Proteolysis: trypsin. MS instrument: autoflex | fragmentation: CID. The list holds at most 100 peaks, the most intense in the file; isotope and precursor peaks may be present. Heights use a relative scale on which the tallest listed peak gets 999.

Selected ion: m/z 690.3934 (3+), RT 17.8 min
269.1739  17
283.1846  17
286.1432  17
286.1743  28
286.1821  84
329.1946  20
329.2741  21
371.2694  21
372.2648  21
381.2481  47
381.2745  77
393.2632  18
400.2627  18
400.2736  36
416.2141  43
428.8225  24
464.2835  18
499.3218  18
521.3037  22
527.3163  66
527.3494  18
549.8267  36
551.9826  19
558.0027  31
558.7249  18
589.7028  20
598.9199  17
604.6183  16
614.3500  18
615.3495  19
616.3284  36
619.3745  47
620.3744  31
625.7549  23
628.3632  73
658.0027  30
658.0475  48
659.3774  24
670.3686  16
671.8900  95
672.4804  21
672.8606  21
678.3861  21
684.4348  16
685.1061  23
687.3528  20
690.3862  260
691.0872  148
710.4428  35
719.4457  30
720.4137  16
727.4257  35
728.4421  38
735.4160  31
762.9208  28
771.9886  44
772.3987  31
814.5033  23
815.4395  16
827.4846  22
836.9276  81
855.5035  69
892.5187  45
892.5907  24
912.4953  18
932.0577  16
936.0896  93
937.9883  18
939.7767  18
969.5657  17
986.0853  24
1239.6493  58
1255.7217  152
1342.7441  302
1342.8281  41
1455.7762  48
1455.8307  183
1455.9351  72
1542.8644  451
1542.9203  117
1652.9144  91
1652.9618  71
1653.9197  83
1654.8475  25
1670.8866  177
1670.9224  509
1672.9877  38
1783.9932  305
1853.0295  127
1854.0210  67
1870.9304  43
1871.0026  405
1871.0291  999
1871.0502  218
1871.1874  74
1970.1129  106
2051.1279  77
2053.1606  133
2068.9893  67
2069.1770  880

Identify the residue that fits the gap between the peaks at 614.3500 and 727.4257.
The interval measures 113.0757 and matches leucine or isoleucine (L/I), residue mass 113.0841.

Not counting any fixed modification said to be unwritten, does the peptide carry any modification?
No reportable modification.

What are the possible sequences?
VVSIQSLSGTGALHVVGAFVK
P(correct): 99%

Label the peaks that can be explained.
- 286.1743: b3
- 381.2481: b4-H2O
- 416.2141: internal SIQS
- 464.2835: y4
- 499.3218: a5
- 521.3037: y5
- 527.3163: b5
- 614.3500: b6
- 628.3632: y13++
- 671.8900: y14++
- 719.4457: y7
- 727.4257: b7
- 762.9208: y16-H2O++
- 892.5187: y18++
- 912.4953: b19++
- 1255.7217: y13
- 1342.7441: y14
- 1455.8307: y15
- 1542.8644: y16
- 1652.9144: y17-H2O
- 1653.9197: y17-H2O M+1
- 1670.9224: y17
- 1783.9932: y18
- 1853.0295: y19-H2O
- 1854.0210: y19-H2O M+1
- 1871.0291: y19
- 1970.1129: y20
- 2069.1770: parent

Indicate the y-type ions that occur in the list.
y4, y5, y7, y13, y14, y15, y16, y17, y18, y19 and y20.

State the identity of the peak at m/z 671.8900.
m/z 671.8900 is due to y14++, that is, the last 14 residues (SGTGALHVVGAFVK), charge 2+.

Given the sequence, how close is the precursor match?
The m/z calculates to 690.3966, so the error is -4.7 ppm.